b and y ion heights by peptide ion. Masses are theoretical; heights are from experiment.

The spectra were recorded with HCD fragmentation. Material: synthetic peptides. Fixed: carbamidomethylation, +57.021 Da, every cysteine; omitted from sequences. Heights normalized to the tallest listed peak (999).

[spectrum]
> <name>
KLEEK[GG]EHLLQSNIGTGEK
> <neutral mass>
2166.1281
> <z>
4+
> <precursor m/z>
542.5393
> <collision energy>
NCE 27
# mass/charge	INTENSITY	Ion
147.113	50	y1
217.616	20	y4(2+)
276.155	20	y2
302.669	30	y6(2+)
333.177	120	y3
371.229	20	b3
412.231	10	b9(3+)
434.225	210	y4
454.917	60	b10(3+)
491.246	999	y5
500.271	20	b4
504.759	30	b7(2+)
521.942	20	b12(3+)
559.637	20	b13(3+)
561.301	60	b8(2+)
604.330	220	y6
617.843	200	b9(2+)
681.872	340	b10(2+)
718.373	50	y7
725.388	220	b11(2+)
782.410	729	b12(2+)
805.405	40	y8
838.952	20	b13(2+)
1121.595	20	b8
1234.679	20	b9

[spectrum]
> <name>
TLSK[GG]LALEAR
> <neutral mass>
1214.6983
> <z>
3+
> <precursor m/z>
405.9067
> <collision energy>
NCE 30
# mass/charge	INTENSITY	Ion
175.119	200	y1
215.139	350	b2
244.645	50	y4(2+)
246.156	589	y2
272.658	10	b4(2+)
302.171	30	b3
375.199	699	y3
457.775	50	y7(2+)
488.283	869	y4
501.291	80	y8(2+)
544.309	30	b4
557.833	10	y9(2+)
559.320	999	y5
657.393	30	b5
672.404	949	y6
728.430	30	b6
1001.574	20	y8

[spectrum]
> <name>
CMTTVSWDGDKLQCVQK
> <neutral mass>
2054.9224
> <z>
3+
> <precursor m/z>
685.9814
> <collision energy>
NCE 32
# mass/charge	INTENSITY	Ion
147.113	605	y1
275.171	315	y2
292.078	657	b2
374.240	79	y3
393.126	421	b3
534.270	473	y4
538.282	368	y9(2+)
595.795	131	y10(2+)
662.329	263	y5
688.835	131	y11(2+)
732.351	999	y12(2+)
775.413	368	y6
781.885	368	y13(2+)
832.409	263	y14(2+)
882.933	815	y15(2+)
903.508	263	y7
1075.556	394	y9
1190.583	368	y10
1376.663	79	y11
1463.695	105	y12

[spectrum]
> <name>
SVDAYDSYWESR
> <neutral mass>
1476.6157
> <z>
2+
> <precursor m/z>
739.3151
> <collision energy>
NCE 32
# mass/charge	INTENSITY	Ion
175.119	110	y1
187.108	709	b2
262.151	380	y2
302.135	999	b3
373.172	250	b4
391.194	180	y3
536.235	20	b5
577.273	310	y4
651.262	10	b6
740.336	220	y5
827.368	769	y6
942.395	889	y7
1087.437	40	b9
1105.458	719	y8
1176.496	380	y9
1291.523	809	y10

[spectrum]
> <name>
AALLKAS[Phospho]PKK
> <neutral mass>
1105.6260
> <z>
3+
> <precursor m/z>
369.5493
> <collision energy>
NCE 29
# mass/charge	INTENSITY	Ion
143.081	739	b2
147.113	949	y1
186.634	120	y3(2+)
256.166	140	b3
275.208	120	y2
369.699	460	y6(2+)
372.261	689	y3
426.241	430	y7(2+)
482.783	230	y8(2+)
497.345	90	b5
518.302	210	y9(2+)
539.259	150	y4
610.296	529	y5
738.391	999	y6
851.475	420	y7

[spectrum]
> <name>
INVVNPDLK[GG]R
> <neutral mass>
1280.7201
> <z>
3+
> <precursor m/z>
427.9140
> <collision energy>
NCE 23
# mass/charge	INTENSITY	Ion
175.119	90	y1
228.134	440	b2
265.674	60	y3(2+)
327.203	270	b3
371.714	999	y5(2+)
417.257	350	y2
426.271	110	b4
428.735	390	y6(2+)
478.270	150	y7(2+)
527.804	240	y8(2+)
530.341	569	y3
540.314	310	b5
584.825	310	y9(2+)
645.368	160	y4
742.421	500	y5
752.394	60	b7
856.464	270	y6
955.532	130	y7

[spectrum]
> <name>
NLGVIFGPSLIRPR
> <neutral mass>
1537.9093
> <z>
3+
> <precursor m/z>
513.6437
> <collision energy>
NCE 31
# mass/charge	INTENSITY	Ion
175.119	10	y1
228.134	220	b2
272.172	30	y2
285.156	130	b3
384.224	40	b4
419.767	60	y7(2+)
448.277	160	y8(2+)
521.811	370	y9(2+)
578.353	490	y10(2+)
627.888	130	y11(2+)
656.398	999	y12(2+)
712.940	20	y13(2+)
838.526	30	y7
895.547	50	y8
1042.616	30	y9